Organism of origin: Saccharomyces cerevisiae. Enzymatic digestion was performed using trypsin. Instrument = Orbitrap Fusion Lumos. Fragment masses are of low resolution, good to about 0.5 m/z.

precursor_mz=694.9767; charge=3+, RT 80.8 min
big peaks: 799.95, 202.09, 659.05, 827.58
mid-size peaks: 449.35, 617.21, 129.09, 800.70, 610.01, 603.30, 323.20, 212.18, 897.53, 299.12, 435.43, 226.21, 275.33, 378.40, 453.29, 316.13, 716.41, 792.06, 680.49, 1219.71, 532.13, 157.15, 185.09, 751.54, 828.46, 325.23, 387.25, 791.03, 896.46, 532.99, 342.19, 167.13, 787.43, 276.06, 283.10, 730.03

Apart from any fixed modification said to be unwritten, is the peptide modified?
Yes, this peptide carries phosphorylation on S8.

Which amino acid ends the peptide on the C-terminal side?
Lysine, K.

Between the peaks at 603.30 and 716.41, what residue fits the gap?
The separation is 113.11, consistent with leucine or isoleucine (L/I) at residue mass 113.08.

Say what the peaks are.
275.33,y2 +KK
603.30,y5 +SQL
716.41,y6 +L
787.43,y7 +A
378.40,y10+++ +DDD
800.70,y14++
202.09,b2 +SN
316.13,b3 +N
387.25,b4 +A
129.09,y1-H2O
659.05,y12-H3PO4++
751.54,y14-H3PO4++
185.09,b2-NH3

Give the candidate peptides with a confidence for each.
#1 SNNAPNAS[Phospho]DDDDALSQLKK	0.95

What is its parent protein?
Bud site selection protein 6 (BUD6, P41697), residues 226 to 244.

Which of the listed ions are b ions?
b2, b3 and b4.